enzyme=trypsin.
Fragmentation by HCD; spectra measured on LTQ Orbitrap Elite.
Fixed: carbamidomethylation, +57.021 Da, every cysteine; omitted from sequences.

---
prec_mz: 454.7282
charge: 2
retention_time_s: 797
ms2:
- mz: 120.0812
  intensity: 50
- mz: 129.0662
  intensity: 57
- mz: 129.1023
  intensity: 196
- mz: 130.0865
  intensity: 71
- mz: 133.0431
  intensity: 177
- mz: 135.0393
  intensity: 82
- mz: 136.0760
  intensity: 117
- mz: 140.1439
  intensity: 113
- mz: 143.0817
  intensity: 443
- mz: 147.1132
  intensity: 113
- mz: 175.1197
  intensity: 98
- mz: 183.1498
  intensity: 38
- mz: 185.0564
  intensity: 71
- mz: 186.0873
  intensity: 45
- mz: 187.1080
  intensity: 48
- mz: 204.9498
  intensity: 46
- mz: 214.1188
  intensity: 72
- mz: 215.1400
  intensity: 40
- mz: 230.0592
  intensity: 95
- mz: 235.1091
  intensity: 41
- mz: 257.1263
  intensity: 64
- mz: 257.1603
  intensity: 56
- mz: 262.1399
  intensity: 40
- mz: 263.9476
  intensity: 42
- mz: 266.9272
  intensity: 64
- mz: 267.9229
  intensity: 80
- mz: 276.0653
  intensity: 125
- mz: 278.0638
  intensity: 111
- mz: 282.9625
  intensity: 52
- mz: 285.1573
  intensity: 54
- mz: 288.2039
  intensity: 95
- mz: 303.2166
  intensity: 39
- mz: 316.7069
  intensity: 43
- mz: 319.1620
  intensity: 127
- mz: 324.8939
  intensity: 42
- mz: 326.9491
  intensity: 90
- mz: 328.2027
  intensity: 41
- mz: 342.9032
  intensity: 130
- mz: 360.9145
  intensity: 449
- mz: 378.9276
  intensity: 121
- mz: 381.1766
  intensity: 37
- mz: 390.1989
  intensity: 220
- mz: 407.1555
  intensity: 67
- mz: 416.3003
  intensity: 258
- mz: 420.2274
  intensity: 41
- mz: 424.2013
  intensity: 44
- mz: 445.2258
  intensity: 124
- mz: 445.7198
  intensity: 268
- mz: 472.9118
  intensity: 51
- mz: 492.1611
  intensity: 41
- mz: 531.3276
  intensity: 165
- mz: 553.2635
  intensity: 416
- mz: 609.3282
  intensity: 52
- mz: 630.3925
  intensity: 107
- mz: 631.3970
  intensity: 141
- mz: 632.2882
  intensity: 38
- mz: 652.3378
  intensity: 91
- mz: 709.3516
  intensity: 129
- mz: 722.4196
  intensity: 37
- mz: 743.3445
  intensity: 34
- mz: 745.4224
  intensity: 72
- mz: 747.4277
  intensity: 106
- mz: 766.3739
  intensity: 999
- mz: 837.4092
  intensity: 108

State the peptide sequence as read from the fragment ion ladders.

Precursor m/z = 454.7282, charge = 2+, neutral mass = 907.442 Da.

y ions: C-terminus first, starting mass water plus a proton (19.018):
y1 147.1132: +128.0954 = K
y2 262.1399: +115.0267 = D
y3 319.1620: +57.0221 = G
y4 390.1989: +71.0369 = A
y5 553.2635: +163.0646 = Y
y 709.3516: +156.0881 = a gap that may be R, or G + V (this step gives no order)
y 766.3739: +57.0223 = G
y 837.4092: +71.0353 = A
Going from the last y ion to the whole peptide (MH+): 71.04 = A

In the b series, reading runs from the N-terminus and begins at a proton (1.007):
b2 143.0817: +142.0744 = a gap consistent with A + A
b 257.1263: +114.0446 = a gap consistent with N, or G + G

Joining the ladders at b 257.1263 and y 709.3516: 57.02 = G
Joining the ladders at b 257.1263 and y 553.2635: 99.07 = V

Peptide: AAGGVYAGDK | calculated mass: 907.440 Da.

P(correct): 0.99
Peaks accounted for: 129.0662 -> int. AG, 129.1023 -> y1-H2O, 130.0865 -> y1-NH3, 136.0760 -> imm Y, 143.0817 -> b2, 147.1132 -> y1, 186.0873 -> int. AGG, 214.1188 -> int. GGV, 235.1091 -> int. YA, 257.1263 -> b4, 262.1399 -> y2, 285.1573 -> int. AGGV, 319.1620 -> y3, 390.1989 -> y4, 407.1555 -> int. YAGD, 445.7198 -> precursor-H2O²⁺, 553.2635 -> y5, 709.3516 -> y7, 766.3739 -> y8, 837.4092 -> y9